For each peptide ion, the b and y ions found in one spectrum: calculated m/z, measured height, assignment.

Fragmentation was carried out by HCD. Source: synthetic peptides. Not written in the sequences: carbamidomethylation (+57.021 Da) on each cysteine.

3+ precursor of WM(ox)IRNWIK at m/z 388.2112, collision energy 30
BEGIN PEAKS
- 147.11 = 100 "y1"
- 260.20 = 53 "y2"
- 334.12 = 2 "b2"
- 358.71 = 6 "y5²⁺"
- 359.18 = 14 "b5²⁺"
- 415.26 = 25 "y6²⁺"
- 446.28 = 4 "y3"
- 488.77 = 67 "y7²⁺"
- 560.32 = 5 "y4"
- 716.42 = 7 "y5"
- 717.35 = 67 "b5"
- 903.43 = 5 "b6"
END PEAKS

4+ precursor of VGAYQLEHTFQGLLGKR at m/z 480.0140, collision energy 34
BEGIN PEAKS
- 157.10 = 44 "b2"
- 175.12 = 78 "y1"
- 228.13 = 13 "b3"
- 237.16 = 18 "y4²⁺"
- 360.24 = 74 "y3"
- 386.22 = 14 "y10³⁺"
- 473.32 = 74 "y4"
- 510.30 = 33 "y9²⁺"
- 578.83 = 49 "y10²⁺"
- 699.90 = 100 "y12²⁺"
- 763.93 = 40 "y13²⁺"
- 771.48 = 39 "y7"
- 845.46 = 54 "y14²⁺"
- 918.55 = 39 "y8"
- 1019.60 = 54 "y9"
END PEAKS

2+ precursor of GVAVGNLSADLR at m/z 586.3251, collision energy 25
BEGIN PEAKS
- 157.10 = 18 "b2"
- 175.12 = 7 "y1"
- 228.13 = 59 "b3"
- 288.20 = 16 "y2"
- 327.20 = 18 "b4"
- 384.22 = 9 "b5"
- 394.72 = 2 "y7²⁺"
- 403.23 = 4 "y3"
- 472.76 = 12 "y9²⁺"
- 474.27 = 9 "y4"
- 498.27 = 1 "b6"
- 508.28 = 20 "y10²⁺"
- 561.30 = 43 "y5"
- 611.35 = 6 "b7"
- 674.38 = 17 "y6"
- 788.43 = 19 "y7"
- 845.45 = 100 "y8"
- 944.52 = 24 "y9"
- 1015.55 = 15 "y10"
END PEAKS

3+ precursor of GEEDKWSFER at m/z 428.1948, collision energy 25
BEGIN PEAKS
- 175.12 = 14 "y1"
- 187.07 = 50 "b2"
- 226.12 = 9 "y3²⁺"
- 269.63 = 4 "y4²⁺"
- 304.16 = 17 "y2"
- 316.11 = 1 "b3"
- 362.67 = 1 "y5²⁺"
- 426.72 = 27 "y6²⁺"
- 431.14 = 1 "b4"
- 451.23 = 37 "y3"
- 484.24 = 29 "y7²⁺"
- 538.26 = 75 "y4"
- 548.76 = 100 "y8²⁺"
- 559.24 = 7 "b5"
- 613.28 = 6 "y9²⁺"
- 724.34 = 48 "y5"
- 745.32 = 2 "b6"
- 832.35 = 1 "b7"
- 852.44 = 2 "y6"
END PEAKS

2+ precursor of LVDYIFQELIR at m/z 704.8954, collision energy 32
BEGIN PEAKS
- 175.12 = 26 "y1"
- 213.16 = 38 "b2"
- 288.20 = 9 "y2"
- 328.19 = 54 "b3"
- 401.29 = 5 "y3"
- 403.23 = 2 "y6²⁺"
- 491.25 = 15 "b4"
- 530.33 = 12 "y4"
- 541.31 = 3 "y8²⁺"
- 604.33 = 3 "b5"
- 658.39 = 25 "y5"
- 805.46 = 100 "y6"
- 918.54 = 41 "y7"
- 1008.50 = 3 "b8"
- 1081.60 = 23 "y8"
- 1196.63 = 84 "y9"
- 1295.70 = 7 "y10"
END PEAKS

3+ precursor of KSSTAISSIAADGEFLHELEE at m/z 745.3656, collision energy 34
BEGIN PEAKS
- 148.06 = 100 "y1"
- 216.13 = 4 "b2"
- 277.10 = 12 "y2"
- 294.67 = 3 "b6²⁺"
- 381.70 = 4 "b8²⁺"
- 438.25 = 5 "b9²⁺"
- 473.76 = 5 "b10²⁺"
- 475.25 = 29 "b5"
- 588.34 = 34 "b6"
- 656.29 = 36 "y5"
- 675.37 = 16 "b7"
- 762.40 = 70 "b8"
- 769.37 = 20 "y6"
- 858.43 = 18 "b17²⁺"
- 875.48 = 50 "b9"
- 916.44 = 13 "y7"
- 922.95 = 29 "b18²⁺"
- 946.52 = 28 "b10"
- 979.50 = 8 "b19²⁺"
- 1017.56 = 7 "b11"
- 1044.02 = 6 "b20²⁺"
- 1102.51 = 10 "y9"
- 1132.58 = 9 "b12"
- 1217.53 = 9 "y10"
- 1288.57 = 8 "y11"
- 1318.65 = 5 "b14"
END PEAKS

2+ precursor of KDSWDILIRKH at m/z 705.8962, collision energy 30
BEGIN PEAKS
- 156.08 = 100 "y1"
- 244.13 = 29 "b2"
- 284.17 = 10 "y2"
- 331.16 = 12 "b3"
- 390.27 = 2 "y6²⁺"
- 440.27 = 33 "y3"
- 447.78 = 1 "y7²⁺"
- 517.24 = 7 "b4"
- 540.82 = 3 "y8²⁺"
- 553.36 = 32 "y4"
- 564.31 = 3 "b9²⁺"
- 584.34 = 44 "y9²⁺"
- 628.36 = 54 "b10²⁺"
- 632.27 = 34 "b5"
- 641.85 = 27 "y10²⁺"
- 666.44 = 54 "y5"
- 745.35 = 14 "b6"
- 779.53 = 54 "y6"
- 858.44 = 10 "b7"
- 894.55 = 52 "y7"
- 971.52 = 8 "b8"
- 1080.63 = 17 "y8"
- 1127.62 = 13 "b9"
- 1167.66 = 30 "y9"
- 1255.72 = 31 "b10"
- 1282.69 = 17 "y10"
END PEAKS

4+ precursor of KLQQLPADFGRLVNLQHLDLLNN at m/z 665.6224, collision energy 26
BEGIN PEAKS
- 133.06 = 33 "y1"
- 242.19 = 1 "b2"
- 247.10 = 14 "y2"
- 306.20 = 1 "b5²⁺"
- 354.72 = 2 "b6²⁺"
- 370.24 = 1 "b3"
- 498.30 = 6 "b4"
- 611.39 = 10 "b5"
- 646.85 = 1 "y11²⁺"
- 651.35 = 2 "y17³⁺"
- 653.70 = 6 "b17³⁺"
- 691.40 = 5 "b18³⁺"
- 729.74 = 53 "b19³⁺"
- 767.43 = 100 "b20³⁺"
- 805.13 = 38 "b21³⁺"
- 838.44 = 2 "y7"
- 843.14 = 47 "b22³⁺"
- 894.50 = 4 "b8"
- 911.52 = 4 "b16²⁺"
- 941.00 = 2 "y16²⁺"
- 980.05 = 2 "b17²⁺"
- 1025.05 = 2 "y18²⁺"
END PEAKS

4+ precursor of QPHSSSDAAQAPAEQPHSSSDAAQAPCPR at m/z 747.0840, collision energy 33
BEGIN PEAKS
- 175.12 = 2 "y1"
- 182.09 = 2 "b3²⁺"
- 226.12 = 2 "b2"
- 265.13 = 11 "y4²⁺"
- 269.12 = 1 "b5²⁺"
- 272.17 = 7 "y2"
- 300.65 = 2 "y5²⁺"
- 363.18 = 6 "b3"
- 370.15 = 10 "b7²⁺"
- 405.67 = 45 "b8²⁺"
- 441.19 = 43 "b9²⁺"
- 450.21 = 11 "b4"
- 505.22 = 30 "b10²⁺"
- 529.26 = 61 "y4"
- 537.24 = 2 "b5"
- 540.74 = 15 "b11²⁺"
- 589.27 = 1 "b12²⁺"
- 600.29 = 29 "y5"
- 624.27 = 3 "b6"
- 635.96 = 6 "y18³⁺"
- 689.31 = 4 "b14²⁺"
- 692.31 = 7 "y13²⁺"
- 728.35 = 17 "y6"
- 739.30 = 22 "b7"
- 740.83 = 28 "y14²⁺"
- 753.33 = 4 "b23³⁺"
- 799.39 = 9 "y7"
- 804.86 = 4 "y15²⁺"
- 810.34 = 68 "b8"
- 869.38 = 6 "y16²⁺"
- 870.43 = 14 "y8"
- 881.37 = 56 "b9"
- 904.90 = 8 "y17²⁺"
- 905.39 = 8 "b27³⁺"
- 953.43 = 100 "y18²⁺"
- 985.45 = 4 "y9"
- 988.95 = 20 "y19²⁺"
- 1009.43 = 16 "b10"
- 1052.98 = 2 "y20²⁺"
- 1072.48 = 4 "y10"
- 1080.47 = 18 "b11"
- 1129.49 = 3 "b23²⁺"
- 1159.52 = 9 "y11"
- 1246.55 = 14 "y12"
- 1248.56 = 2 "b13"
- 1377.60 = 4 "b14"
- 1383.61 = 5 "y13"
- 1480.66 = 22 "y14"
END PEAKS